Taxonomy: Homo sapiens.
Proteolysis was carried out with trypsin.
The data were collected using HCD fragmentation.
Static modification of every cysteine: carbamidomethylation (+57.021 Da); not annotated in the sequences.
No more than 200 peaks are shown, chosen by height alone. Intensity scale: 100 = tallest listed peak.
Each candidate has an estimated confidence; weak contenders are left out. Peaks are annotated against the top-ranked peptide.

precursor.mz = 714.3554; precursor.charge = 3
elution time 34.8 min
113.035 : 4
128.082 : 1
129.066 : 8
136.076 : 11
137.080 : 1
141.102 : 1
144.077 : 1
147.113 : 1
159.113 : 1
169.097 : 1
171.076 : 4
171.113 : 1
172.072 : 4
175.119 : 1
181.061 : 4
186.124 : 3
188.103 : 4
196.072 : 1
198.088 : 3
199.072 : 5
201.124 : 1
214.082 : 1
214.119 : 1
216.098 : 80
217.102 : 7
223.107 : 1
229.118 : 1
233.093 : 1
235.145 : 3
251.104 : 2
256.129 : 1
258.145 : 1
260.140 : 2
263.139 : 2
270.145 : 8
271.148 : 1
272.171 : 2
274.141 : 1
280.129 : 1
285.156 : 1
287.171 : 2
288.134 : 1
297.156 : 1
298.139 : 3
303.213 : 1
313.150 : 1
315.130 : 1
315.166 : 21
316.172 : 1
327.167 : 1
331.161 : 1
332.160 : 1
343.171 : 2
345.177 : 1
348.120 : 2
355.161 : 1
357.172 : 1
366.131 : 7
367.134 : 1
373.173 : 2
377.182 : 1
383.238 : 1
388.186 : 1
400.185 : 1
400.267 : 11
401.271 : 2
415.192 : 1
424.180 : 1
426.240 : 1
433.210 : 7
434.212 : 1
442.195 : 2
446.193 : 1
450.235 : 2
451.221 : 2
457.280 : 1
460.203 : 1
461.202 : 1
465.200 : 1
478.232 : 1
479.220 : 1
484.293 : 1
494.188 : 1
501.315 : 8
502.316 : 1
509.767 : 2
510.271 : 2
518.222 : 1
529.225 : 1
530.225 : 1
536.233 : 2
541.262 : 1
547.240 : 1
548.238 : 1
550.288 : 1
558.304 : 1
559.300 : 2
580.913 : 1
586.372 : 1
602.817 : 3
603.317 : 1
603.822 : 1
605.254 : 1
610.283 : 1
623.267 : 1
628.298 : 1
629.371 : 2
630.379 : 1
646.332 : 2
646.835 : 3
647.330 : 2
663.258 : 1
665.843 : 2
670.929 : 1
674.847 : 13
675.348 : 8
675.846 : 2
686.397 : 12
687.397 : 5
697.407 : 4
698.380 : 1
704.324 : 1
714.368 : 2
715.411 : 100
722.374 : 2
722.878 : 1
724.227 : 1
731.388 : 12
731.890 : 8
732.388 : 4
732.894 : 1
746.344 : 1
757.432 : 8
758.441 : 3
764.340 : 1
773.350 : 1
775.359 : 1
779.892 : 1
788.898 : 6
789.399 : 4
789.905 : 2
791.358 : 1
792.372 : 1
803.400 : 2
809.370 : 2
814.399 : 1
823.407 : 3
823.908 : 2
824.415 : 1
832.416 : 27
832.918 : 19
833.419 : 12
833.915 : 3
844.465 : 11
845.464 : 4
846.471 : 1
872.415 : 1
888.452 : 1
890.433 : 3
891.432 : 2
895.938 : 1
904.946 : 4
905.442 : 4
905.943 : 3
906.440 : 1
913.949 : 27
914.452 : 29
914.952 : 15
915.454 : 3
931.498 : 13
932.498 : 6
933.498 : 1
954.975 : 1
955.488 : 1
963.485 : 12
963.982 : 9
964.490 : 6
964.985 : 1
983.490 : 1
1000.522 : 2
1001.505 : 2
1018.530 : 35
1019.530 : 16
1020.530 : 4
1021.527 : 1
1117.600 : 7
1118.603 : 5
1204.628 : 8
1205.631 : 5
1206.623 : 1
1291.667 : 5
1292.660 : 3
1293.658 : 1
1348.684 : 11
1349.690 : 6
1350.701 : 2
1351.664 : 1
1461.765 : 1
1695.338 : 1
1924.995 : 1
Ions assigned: {"129.066": "internal AG", "136.076": "immonium Y", "137.080": "immonium Y isotope", "147.113": "y1+", "171.113": "internal LG", "186.124": "internal NV-CO", "188.103": "a2+", "198.088": "b2-H2O+", "199.072": "b2-NH3+", "201.124": "internal DL-CO", "214.119": "internal NV", "216.098": "b2+", "217.102": "b2+ isotope", "223.107": "internal YS-CO", "229.118": "internal DL", "233.093": "internal YS-H2O", "235.145": "internal VY-CO", "251.104": "internal YS", "256.129": "internal SSV-H2O", "258.145": "internal LGS", "263.139": "internal VY", "274.141": "internal SSV", "287.171": "a3+", "297.156": "b3-H2O+", "298.139": "b3-NH3+", "303.213": "y2+", "315.166": "b3+", "316.172": "b3+ isotope", "327.167": "internal QTP", "331.161": "internal GSSV", "345.177": "internal LGSS", "348.120": "internal YSD-H2O", "366.131": "internal YSD", "367.134": "internal YSD isotope", "373.173": "internal SDLG", "377.182": "internal NVY", "383.238": "y3-NH3+", "400.267": "y3+", "401.271": "y3+ isotope", "450.235": "a4+", "465.200": "internal VYSD", "478.232": "b4+", "484.293": "y4-NH3+", "501.315": "y4+", "502.316": "y4+ isotope", "509.767": "y10++", "510.271": "y10++ isotope", "548.238": "b5-NH3+", "559.300": "y11++", "602.817": "y12++", "603.317": "y12++ isotope", "603.822": "y12++ 2nd isotope", "629.371": "y5+", "630.379": "y5+ isotope", "646.332": "y13++", "646.835": "y13++ isotope", "663.258": "b6-NH3+", "665.843": "y14-H2O++", "674.847": "y14++", "675.348": "y14++ isotope", "675.846": "y14++ 2nd isotope", "686.397": "y6+", "687.397": "y6+ isotope", "731.388": "y15++", "731.890": "y15++ isotope", "732.388": "y15++ 2nd isotope", "732.894": "y15++ 3rd isotope", "757.432": "y7+", "758.441": "y7+ isotope", "775.359": "b7-H2O+", "779.892": "y16-H2O++", "788.898": "y16++", "789.399": "y16++ isotope", "789.905": "y16++ 2nd isotope", "823.407": "y17-H2O++", "823.908": "y17-H2O++ isotope", "824.415": "y17-H2O++ 2nd isotope", "832.416": "y17++", "832.918": "y17++ isotope", "833.419": "y17++ 2nd isotope", "833.915": "y17++ 3rd isotope", "844.465": "y8+", "845.464": "y8+ isotope", "846.471": "y8+ 2nd isotope", "904.946": "y18-H2O++", "905.442": "y18-H2O++ isotope", "905.943": "y18-H2O++ 2nd isotope", "906.440": "y18-H2O++ 3rd isotope", "913.949": "y18++", "914.452": "y18++ isotope", "914.952": "y18++ 2nd isotope", "915.454": "y18++ 3rd isotope", "931.498": "y9+", "932.498": "y9+ isotope", "933.498": "y9+ 2nd isotope", "954.975": "y19-NH3++", "963.485": "y19++", "963.982": "y19++ isotope", "964.490": "y19++ 2nd isotope", "964.985": "y19++ 3rd isotope", "1000.522": "y10-H2O+", "1001.505": "y10-NH3+", "1018.530": "y10+", "1019.530": "y10+ isotope", "1020.530": "y10+ 2nd isotope", "1021.527": "y10+ 3rd isotope", "1117.600": "y11+", "1118.603": "y11+ isotope", "1204.628": "y12+", "1205.631": "y12+ isotope", "1291.667": "y13+", "1292.660": "y13+ isotope", "1293.658": "y13+ 2nd isotope", "1348.684": "y14+", "1349.690": "y14+ isotope", "1350.701": "y14+ 2nd isotope", "1461.765": "y15+"}
Candidate: TNVYSDLGSSVSSSAGQTPRK
Assignment confidence: 0.99
Next best: none found
PTMs: none | Elemental formula: C88H145N27O35 | Precursor error: +2.2 ppm | Matched intensity: 76% | From protein: Rab11 family-interacting protein 4 (RAB11FIP4, Q86YS3) | Position in protein: 240-260 | Organism: Homo sapiens | Neutral mass: 2140.044 Da | Order not fixed by the main ion series: T1-N2